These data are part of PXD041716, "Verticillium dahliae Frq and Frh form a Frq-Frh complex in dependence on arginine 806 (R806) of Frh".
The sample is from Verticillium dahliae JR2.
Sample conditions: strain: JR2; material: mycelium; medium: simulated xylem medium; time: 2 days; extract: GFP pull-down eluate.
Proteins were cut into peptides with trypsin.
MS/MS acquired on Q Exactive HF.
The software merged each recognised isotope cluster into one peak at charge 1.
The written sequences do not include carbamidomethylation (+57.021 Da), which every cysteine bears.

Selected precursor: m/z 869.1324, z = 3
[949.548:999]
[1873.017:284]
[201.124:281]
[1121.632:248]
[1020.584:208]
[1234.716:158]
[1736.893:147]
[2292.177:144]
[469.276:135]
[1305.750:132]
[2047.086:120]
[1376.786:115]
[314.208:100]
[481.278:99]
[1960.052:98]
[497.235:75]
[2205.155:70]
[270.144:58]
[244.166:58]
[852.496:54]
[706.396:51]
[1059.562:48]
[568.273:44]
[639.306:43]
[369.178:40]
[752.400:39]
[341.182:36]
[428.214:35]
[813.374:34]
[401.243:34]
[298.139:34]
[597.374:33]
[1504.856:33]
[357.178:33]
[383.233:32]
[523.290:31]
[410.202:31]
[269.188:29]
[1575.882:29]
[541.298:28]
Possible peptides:
1) SLLSSASSPAEAQAALTAPPSAKPQPK (99%)
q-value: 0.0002
Observed mass: 2604.375 Da
Order not shown by the fragments: S1-L2, P9-E11, P20-A22, P24-Q25, P26-K27
Peak assignments:
  949.55 y9
  1873.02 y19
  201.12 b2
  1121.63 y11
  1020.58 y10
  1234.72 y12
  2292.18 y24
  469.28 y4
  1305.75 y13
  2047.09 y21
  1376.79 y14
  314.21 b3
  481.28 internal-PPSAK
  1960.05 y20
  497.24 internal-PAEAQ
  2205.16 y23
  270.14 internal-TAP
  244.17 y2
  852.50 y8
  1059.56 y22^2
  568.27 internal-PAEAQA
  369.18 internal-PAEA
  401.24 b4
  298.14 internal-PAE
  597.37 y5
  1504.86 y15
  383.23 b4-H2O
  1575.88 y16
  541.30 b6-H2O